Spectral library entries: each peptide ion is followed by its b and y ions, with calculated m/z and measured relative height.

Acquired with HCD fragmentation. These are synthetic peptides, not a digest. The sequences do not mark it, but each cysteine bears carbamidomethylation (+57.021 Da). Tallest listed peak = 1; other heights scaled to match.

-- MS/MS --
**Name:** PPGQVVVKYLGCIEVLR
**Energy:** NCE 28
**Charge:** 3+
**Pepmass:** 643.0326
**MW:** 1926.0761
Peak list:
* 175.119(0.12) (y1)
* 195.113(0.05) (b2)
* 288.203(0.05) (y2)
* 380.193(0.03) (b4)
* 387.271(0.08) (y3)
* 395.218(0.02) (y6(2+))
* 479.261(0.11) (b5)
* 480.271(0.05) (y8(2+))
* 484.782(0.27) (b9(2+))
* 516.314(0.19) (y4)
* 541.324(0.21) (b10(2+))
* 561.802(0.10) (y9(2+))
* 578.330(0.26) (b6)
* 625.850(0.12) (y10(2+))
* 629.398(0.18) (y5)
* 649.850(0.02) (b12(2+))
* 675.384(0.06) (y11(2+))
* 677.398(0.42) (b7)
* 706.392(0.06) (b13(2+))
* 724.918(0.08) (y12(2+))
* 770.913(0.02) (b14(2+))
* 774.453(0.12) (y13(2+))
* 789.429(0.23) (y6)
* 805.493(0.27) (b8)
* 820.447(0.10) (b15(2+))
* 846.450(1.00) (y7)
* 866.993(0.14) (y15(2+))
* 915.519(0.37) (y16(2+))
* 959.534(0.38) (y8)
* 968.556(0.03) (b9)
* 1122.598(0.22) (y9)
* 1250.693(0.05) (y10)

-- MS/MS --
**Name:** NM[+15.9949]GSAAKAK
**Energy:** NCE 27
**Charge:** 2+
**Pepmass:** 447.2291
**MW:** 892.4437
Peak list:
* 147.113(0.12) (y1)
* 218.150(0.13) (y2)
* 262.086(0.39) (b2)
* 319.107(0.03) (b3)
* 346.245(0.04) (y3)
* 390.208(0.27) (y8(2+))
* 406.139(0.03) (b4)
* 417.282(0.06) (y4)
* 477.176(0.01) (b5)
* 488.319(0.11) (y5)
* 548.213(0.02) (b6)
* 575.351(0.11) (y6)
* 632.373(1.00) (y7)
* 676.308(0.02) (b7)
* 747.345(0.03) (b8)
* 779.408(0.04) (y8)

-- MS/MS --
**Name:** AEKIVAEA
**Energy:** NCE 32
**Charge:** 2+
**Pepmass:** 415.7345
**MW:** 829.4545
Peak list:
* 201.087(1.00) (b2)
* 219.098(0.06) (y2)
* 290.135(0.05) (y3)
* 329.182(0.15) (b3)
* 442.266(0.31) (b4)
* 541.334(0.32) (b5)
* 612.372(0.29) (b6)
* 630.382(0.12) (y6)
* 741.414(0.06) (b7)
* 759.425(0.03) (y7)

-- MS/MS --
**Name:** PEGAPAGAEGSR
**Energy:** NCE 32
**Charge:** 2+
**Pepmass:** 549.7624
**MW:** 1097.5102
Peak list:
* 175.119(0.02) (y1)
* 227.103(0.19) (b2)
* 284.124(0.26) (b3)
* 319.172(0.04) (y3)
* 355.161(0.29) (b4)
* 372.685(0.11) (y8(2+))
* 448.215(0.02) (y4)
* 452.214(0.01) (b5)
* 519.252(0.01) (y5)
* 576.274(0.07) (y6)
* 647.311(0.06) (y7)
* 744.363(1.00) (y8)
* 815.401(0.05) (y9)
* 872.422(0.44) (y10)
* 1001.465(0.19) (y11)

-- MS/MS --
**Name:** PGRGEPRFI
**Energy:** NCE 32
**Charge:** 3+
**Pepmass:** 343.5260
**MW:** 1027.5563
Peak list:
* 132.102(0.08) (y1)
* 155.081(0.04) (b2)
* 156.095(0.02) (b3(2+))
* 184.606(0.02) (b4(2+))
* 249.127(0.11) (b5(2+))
* 266.666(0.02) (y4(2+))
* 279.170(0.05) (y2)
* 297.653(0.02) (b6(2+))
* 311.183(0.02) (b3)
* 368.204(0.03) (b4)
* 375.704(0.09) (b7(2+))
* 435.271(0.05) (y3)
* 437.748(0.03) (y7(2+))
* 449.238(0.03) (b8(2+))
* 466.259(1.00) (y8(2+))
* 497.247(0.13) (b5)
* 532.324(0.55) (y4)
* 661.367(0.02) (y5)
* 718.388(0.14) (y6)

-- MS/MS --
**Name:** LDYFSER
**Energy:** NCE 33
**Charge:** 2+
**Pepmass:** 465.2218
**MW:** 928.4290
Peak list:
* 175.119(0.32) (y1)
* 229.118(0.23) (b2)
* 304.162(0.04) (y2)
* 391.194(0.42) (y3)
* 538.262(0.61) (y4)
* 701.325(1.00) (y5)
* 816.352(0.72) (y6)